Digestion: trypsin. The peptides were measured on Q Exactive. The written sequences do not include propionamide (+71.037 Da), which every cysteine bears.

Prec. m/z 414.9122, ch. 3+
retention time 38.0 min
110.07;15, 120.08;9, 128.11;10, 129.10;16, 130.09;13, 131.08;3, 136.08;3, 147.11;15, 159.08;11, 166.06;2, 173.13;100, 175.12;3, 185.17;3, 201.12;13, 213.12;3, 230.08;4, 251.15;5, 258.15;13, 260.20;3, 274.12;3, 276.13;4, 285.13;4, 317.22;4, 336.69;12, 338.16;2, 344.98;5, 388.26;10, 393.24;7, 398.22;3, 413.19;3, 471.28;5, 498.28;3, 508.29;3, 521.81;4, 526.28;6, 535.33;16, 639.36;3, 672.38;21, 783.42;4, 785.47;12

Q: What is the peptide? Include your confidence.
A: SITGVIHFAGLK
Chance of being right: 99%

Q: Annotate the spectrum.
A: 110.07 [imm H]; 120.08 [imm F]; 129.10 [y1-H2O]; 130.09 [y1-NH3]; 131.08 [internal-TG-CO]; 147.11 [y1]; 159.08 [internal-TG]; 173.13 [a2]; 201.12 [b2]; 251.15 [internal-IH]; 258.15 [internal-TGV]; 260.20 [y2]; 276.13 [internal-FAG]; 285.13 [internal-HF]; 317.22 [y3]; 336.69 [y6²⁺]; 388.26 [y4]; 393.24 [y7²⁺]; 398.22 [internal-IHF]; 413.19 [internal-HFAG]; 471.28 [y9²⁺]; 521.81 [y10²⁺]; 535.33 [y5]; 672.38 [y6]; 785.47 [y7]

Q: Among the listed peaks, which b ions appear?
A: b2.

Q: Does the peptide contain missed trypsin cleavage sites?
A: No.